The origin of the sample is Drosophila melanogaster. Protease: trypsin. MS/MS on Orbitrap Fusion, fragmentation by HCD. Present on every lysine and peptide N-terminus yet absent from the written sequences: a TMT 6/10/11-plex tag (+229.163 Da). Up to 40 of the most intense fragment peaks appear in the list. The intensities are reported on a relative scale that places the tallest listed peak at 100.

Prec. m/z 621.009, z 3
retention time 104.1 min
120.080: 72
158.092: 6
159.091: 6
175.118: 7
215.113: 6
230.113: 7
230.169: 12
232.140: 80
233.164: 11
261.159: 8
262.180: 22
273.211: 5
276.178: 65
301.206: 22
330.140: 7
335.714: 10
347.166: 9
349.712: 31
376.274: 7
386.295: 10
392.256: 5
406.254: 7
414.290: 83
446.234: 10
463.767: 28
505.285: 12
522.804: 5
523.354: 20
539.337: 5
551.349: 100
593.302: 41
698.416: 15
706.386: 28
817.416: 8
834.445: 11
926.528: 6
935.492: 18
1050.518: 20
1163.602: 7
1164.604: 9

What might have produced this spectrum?
ALHFLDTQIFVDGR (99%)

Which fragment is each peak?
120.080 immonium F | 158.092 y1-17 | 175.118 y1 | 215.113 y2-17 | 230.113 internal TQ | 230.169 tag ion | 232.140 y2 | 233.164 internal FL-28 | 261.159 internal FL | 273.211 a1 | 276.178 b3(2+) | 301.206 b1 | 330.140 y3-17 | 347.166 y3 | 349.712 b4(2+) | 386.295 a2 | 406.254 b5(2+) | 414.290 b2 | 446.234 y4 | 463.767 b6(2+) | 505.285 b7-18(2+) | 523.354 a3 | 551.349 b3 | 593.302 y5 | 698.416 b4 | 706.386 y6 | 817.416 y7-17 | 834.445 y7 | 926.528 b6 | 935.492 y8 | 1050.518 y9 | 1163.602 y10 | 1164.604 y10 isotope

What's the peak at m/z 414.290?
The peak at m/z 414.290 is b2: the first 2 residues (AL), charge 1+.

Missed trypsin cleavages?
No site was missed.